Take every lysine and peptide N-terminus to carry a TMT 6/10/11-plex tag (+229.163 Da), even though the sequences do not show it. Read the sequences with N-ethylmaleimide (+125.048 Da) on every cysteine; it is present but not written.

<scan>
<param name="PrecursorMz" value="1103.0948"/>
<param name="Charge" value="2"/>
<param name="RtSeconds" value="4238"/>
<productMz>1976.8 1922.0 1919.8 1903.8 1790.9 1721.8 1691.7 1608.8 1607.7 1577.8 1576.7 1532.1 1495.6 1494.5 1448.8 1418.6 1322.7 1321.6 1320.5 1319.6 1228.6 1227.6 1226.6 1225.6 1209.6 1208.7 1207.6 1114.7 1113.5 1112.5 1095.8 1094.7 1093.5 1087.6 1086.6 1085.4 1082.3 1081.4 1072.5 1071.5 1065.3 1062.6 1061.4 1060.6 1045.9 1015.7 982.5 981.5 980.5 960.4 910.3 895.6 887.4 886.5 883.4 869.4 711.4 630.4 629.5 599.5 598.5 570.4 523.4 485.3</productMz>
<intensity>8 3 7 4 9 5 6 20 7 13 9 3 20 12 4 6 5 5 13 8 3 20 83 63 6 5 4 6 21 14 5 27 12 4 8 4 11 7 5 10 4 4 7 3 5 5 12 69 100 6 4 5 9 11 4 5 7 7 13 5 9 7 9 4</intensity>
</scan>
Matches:
1. GPTLLDGD(-18.01)LPEQENVLQR [0.85]
Elemental formula: C93[13C]4H158N25[15N]O32
Theoretical neutral mass: 2204.1640 Da
Mass error: +5.0 ppm
Explained intensity: 46%
Backbone bonds with an ion: 9 of 17
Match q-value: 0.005
Protein match: Perilipin-1 (Plin1, Q8CGN5)
Protein positions: 6-23
Measured neutral mass: 2204.175 Da
Order not shown by the fragments: G1-T3, D6-G7, Q12-E13, N14-R18
Annotated peaks:
y5+ 629.5
y7+ 886.5
y8+ 1015.7
y9+ 1112.5
y10+ 1225.6
y13+ 1494.5
y14+ 1607.7
b3+ 485.3
b4+ 598.5
b5+ 711.4
b7+ 883.4
b8+ 980.5
b9+ 1093.5
b11+ 1319.6
b13+ 1576.7
y7-NH3+ 869.4
y10-H2O+ 1207.6
y10-NH3+ 1208.7
a4+ 570.4
b8+ iso1 981.5

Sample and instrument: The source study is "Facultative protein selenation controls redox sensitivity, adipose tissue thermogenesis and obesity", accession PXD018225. Sampled organism(s): Mus musculus. The study developed a mass spectrometric method to detect selenium incorporated into proteins in place of sulfur, focusing on thermogenic adipose tissue in mice. It examined facultative selenocysteine incorporation at cysteine sites such as UCP1 C253 and the effect of dietary selenium supplementation. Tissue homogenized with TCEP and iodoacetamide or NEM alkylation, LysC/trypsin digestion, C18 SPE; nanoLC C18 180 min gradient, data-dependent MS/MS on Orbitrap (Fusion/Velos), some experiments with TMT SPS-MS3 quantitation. Digestion was done with trypsin. Data were collected with CID fragmentation on LTQ Orbitrap Velos. Expect fragment mass errors of up to 0.5 m/z.